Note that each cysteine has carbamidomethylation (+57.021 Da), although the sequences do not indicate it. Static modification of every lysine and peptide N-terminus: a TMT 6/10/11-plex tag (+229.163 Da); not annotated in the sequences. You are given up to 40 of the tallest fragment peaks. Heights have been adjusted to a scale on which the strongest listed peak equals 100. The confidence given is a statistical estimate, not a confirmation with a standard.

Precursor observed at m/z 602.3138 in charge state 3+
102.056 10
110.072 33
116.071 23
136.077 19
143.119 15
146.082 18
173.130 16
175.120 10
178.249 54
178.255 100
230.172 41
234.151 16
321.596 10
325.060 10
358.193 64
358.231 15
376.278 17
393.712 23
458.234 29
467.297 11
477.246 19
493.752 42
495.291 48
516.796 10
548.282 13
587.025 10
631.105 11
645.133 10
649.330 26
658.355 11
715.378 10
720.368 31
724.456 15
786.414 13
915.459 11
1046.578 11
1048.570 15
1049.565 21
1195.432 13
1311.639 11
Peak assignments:
m/z 175.120: y1
m/z 477.246: y5
m/z 548.282: y6
m/z 649.330: y7
m/z 720.368: y8
m/z 358.231: b1
m/z 495.291: b2
m/z 658.355: b3
m/z 715.378: b4
m/z 358.193: b4²⁺
m/z 786.414: b5
m/z 393.712: b5²⁺
m/z 915.459: b6
m/z 458.234: b6²⁺
m/z 493.752: b7²⁺
m/z 467.297: a2
m/z 102.056: immonium E
m/z 110.072: immonium H
m/z 136.077: immonium Y
m/z 230.172: whole tag
Proposed peptide: QHYGAEAVATAGGTSR
How sure: 99%
Other possibilities: none
Precursor error: +7.1 ppm; Explained intensity: 54%; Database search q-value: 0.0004; Protein: Molybdopterin oxidoreductase (Dhaf_1886, B8FQN7); Protein positions: 106-121; Observed mass: 1803.920 Da; Order not shown by the fragments: G12-S15

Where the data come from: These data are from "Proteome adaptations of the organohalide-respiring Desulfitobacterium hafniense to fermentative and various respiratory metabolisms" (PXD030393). Sample from Desulfitobacterium hafniense DCB-2. Sample conditions: strain: DCB-2; material: cells; extract: OFF-Gel peptide fraction; fraction: 09. Proteins were cut into peptides with trypsin. MS instrument: Orbitrap Fusion Lumos | fragmentation: HCD.